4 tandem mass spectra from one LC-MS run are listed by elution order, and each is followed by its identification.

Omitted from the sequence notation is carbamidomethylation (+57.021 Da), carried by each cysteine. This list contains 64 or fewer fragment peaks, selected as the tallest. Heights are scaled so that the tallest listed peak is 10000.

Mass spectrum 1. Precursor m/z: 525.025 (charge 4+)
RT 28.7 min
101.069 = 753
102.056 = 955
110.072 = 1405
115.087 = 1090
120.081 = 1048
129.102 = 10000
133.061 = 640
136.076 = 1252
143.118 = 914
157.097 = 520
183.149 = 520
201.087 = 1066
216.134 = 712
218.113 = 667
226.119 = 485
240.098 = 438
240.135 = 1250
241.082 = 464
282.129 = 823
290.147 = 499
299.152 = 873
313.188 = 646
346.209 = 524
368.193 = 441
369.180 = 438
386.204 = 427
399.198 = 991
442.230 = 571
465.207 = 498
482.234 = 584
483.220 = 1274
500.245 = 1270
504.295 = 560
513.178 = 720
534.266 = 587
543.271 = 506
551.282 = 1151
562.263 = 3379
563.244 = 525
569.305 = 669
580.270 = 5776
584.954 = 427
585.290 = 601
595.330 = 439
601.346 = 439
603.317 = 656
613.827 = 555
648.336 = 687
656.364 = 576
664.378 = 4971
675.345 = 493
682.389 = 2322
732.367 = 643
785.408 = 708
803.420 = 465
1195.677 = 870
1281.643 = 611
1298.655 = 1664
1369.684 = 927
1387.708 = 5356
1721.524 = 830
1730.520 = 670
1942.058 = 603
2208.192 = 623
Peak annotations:
218.113,y2
346.209,y3
603.317,y5
732.367,y6
1387.708,y12
386.204,b3
500.245,b4
299.152,b5++
201.087,y2-NH3
585.290,y5-H2O
1369.684,y12-H2O
240.098,b2-H2O
241.082,b2-NH3
368.193,b3-H2O
369.180,b3-NH3
482.234,b4-H2O
483.220,b4-NH3
580.270,b5-NH3
290.147,b5-H2O++
803.420,b14-NH3++
101.069,a1
313.188,int(PSK)
442.230,int(PSKE)
656.364,int(PSKETI)
102.056,Imm-E
Putative peptide: QEKNPLPSKETIEQEKQA
Match probability: 0.90
Theoretical neutral mass: 2096.0750 Da | Taxon: Homo sapiens | Neutral mass: 2096.071 Da | Residues the ladder does not order: Q1-K3, P7-I12, Q14-E15, Q17-A18

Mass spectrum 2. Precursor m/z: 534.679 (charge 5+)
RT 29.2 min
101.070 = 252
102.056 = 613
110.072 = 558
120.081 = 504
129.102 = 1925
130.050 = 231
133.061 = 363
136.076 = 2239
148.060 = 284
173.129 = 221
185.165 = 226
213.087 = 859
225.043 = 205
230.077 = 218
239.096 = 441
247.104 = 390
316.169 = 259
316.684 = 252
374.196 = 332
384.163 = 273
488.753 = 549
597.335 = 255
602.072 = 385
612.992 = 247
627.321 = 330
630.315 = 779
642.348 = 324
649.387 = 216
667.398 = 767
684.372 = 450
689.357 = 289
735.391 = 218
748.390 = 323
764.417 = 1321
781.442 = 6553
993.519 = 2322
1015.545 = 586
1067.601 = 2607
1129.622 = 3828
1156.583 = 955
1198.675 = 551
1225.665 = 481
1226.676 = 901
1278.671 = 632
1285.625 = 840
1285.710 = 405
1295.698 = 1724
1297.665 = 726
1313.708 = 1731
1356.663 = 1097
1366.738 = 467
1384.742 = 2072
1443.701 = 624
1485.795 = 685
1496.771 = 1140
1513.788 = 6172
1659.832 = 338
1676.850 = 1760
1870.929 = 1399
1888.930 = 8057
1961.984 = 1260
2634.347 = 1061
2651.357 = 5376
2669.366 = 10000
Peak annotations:
133.061,y1
247.104,y2
384.163,y3
781.442,y6
993.519,y8
1156.583,y9
1285.625,y10
1356.663,y11
1443.701,y12
1129.622,b9
1226.676,b10
1313.708,b11
1384.742,b12
1513.788,b13
1676.850,b14
1888.930,b16
630.315,b16+++
230.077,y2-NH3
764.417,y6-NH3
488.753,y8-NH3++
1015.545,b8-NH3
1295.698,b11-H2O
1366.738,b12-H2O
1496.771,b13-NH3
748.390,b13-H2O++
1659.832,b14-NH3
1870.929,b16-H2O
1198.675,a10
1285.710,a11
1485.795,a13
2669.366,parent
213.087,int(PD)
102.056,Imm-E
110.072,Imm-H
136.076,Imm-Y
Putative peptide: ASERRRLYPPSAEYPDLRKHNN
Match probability: 0.90
Theoretical neutral mass: 2668.3582 Da | Taxon: Homo sapiens | Neutral mass: 2668.359 Da | Residues the ladder does not order: A1-P9, P15-D16, L17-K19

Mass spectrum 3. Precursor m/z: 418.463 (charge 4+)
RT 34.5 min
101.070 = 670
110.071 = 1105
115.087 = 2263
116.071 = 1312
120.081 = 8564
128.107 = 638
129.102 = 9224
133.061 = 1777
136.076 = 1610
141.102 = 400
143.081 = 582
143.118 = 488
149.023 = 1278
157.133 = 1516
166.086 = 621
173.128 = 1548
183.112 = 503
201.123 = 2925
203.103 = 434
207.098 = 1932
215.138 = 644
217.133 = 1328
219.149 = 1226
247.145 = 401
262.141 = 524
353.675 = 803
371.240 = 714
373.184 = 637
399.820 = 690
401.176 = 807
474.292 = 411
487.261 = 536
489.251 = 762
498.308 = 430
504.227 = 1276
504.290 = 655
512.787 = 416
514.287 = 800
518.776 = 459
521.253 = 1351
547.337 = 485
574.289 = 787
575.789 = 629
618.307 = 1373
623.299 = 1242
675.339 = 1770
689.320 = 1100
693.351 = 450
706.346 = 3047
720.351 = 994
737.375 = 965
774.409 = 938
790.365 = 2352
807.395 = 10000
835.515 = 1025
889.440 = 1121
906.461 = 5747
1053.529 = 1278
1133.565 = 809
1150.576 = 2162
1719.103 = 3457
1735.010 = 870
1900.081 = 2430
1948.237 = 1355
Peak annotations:
133.061,y1
504.290,y4
706.346,y6
353.675,y6++
807.395,y7
906.461,y8
1053.529,y9
1150.576,y10
575.789,y10++
521.253,b4
618.307,b5
166.086,y3-NH3++
487.261,y4-NH3
689.320,y6-NH3
790.365,y7-NH3
889.440,y8-NH3
1133.565,y10-NH3
504.227,b4-NH3
173.128,int(VT-CO)
183.112,int(VT-H2O)
201.123,int(VT)
219.149,int(FV-CO)
247.145,int(FV)
120.081,Imm-F
Putative peptide: MKFNPFVTSDRSKN
Match probability: 0.98
Theoretical neutral mass: 1669.8246 Da | Neutral mass: 1669.823 Da | Residues the ladder does not order: M1-N4, S9-D10, R11-K13

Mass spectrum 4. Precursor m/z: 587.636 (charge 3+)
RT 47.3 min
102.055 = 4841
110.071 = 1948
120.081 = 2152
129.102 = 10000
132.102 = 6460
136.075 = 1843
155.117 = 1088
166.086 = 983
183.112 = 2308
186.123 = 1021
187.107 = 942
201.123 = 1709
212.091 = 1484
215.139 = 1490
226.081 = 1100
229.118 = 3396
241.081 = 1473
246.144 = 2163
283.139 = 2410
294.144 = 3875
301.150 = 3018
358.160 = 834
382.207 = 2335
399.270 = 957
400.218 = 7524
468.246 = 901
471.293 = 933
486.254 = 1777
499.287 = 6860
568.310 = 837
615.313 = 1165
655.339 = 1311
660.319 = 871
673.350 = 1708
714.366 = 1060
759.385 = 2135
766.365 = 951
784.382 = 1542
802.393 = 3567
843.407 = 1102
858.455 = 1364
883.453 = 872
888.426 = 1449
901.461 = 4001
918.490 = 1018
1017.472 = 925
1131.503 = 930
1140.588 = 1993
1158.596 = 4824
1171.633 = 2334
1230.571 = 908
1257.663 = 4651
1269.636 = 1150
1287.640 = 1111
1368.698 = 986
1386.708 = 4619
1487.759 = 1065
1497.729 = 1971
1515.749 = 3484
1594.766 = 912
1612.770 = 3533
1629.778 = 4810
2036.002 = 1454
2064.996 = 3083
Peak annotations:
132.102,y1
246.144,y2
301.150,b3
400.218,b4
499.287,b5
673.350,b7
802.393,b8
901.461,b9
1158.596,b11
1257.663,b12
1386.708,b13
1515.749,b14
229.118,y2-NH3
358.160,y3-NH3
843.407,y7-NH3
283.139,b3-H2O
382.207,b4-H2O
568.310,b6-H2O
655.339,b7-H2O
784.382,b8-H2O
883.453,b9-H2O
1140.588,b11-H2O
1368.698,b13-H2O
1497.729,b14-H2O
1612.770,b15-NH3
471.293,a5
1487.759,a14
186.123,int(GK)
187.107,int(VS)
486.254,int(EVKE)
102.055,Imm-E
Putative peptide: DGKVVSSEVKEVEENI
Match probability: 0.99
Theoretical neutral mass: 1759.8840 Da | Taxon: Homo sapiens | Neutral mass: 1759.886 Da | Residues the ladder does not order: D1-K3, K10-E11

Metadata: The sample derives from Homo sapiens. The study asks whether the peptide hormone content of the human jejunum changes after total gastrectomy, which could explain the raised plasma GLP-1 and PYY seen after surgery. Jejunal biopsies taken at surgery were compared with endoscopic biopsies from the same site after surgery, using intact-peptide LC-MS/MS. Experimental condition: material: jejunum biopsy tissue; extract: peptides, guanidine HCl homogenate, acetonitrile precipitation, HLB solid phase extraction, reduced and alkylated. Enzyme: none (no digestion step). Mass spectrometer: Q Exactive.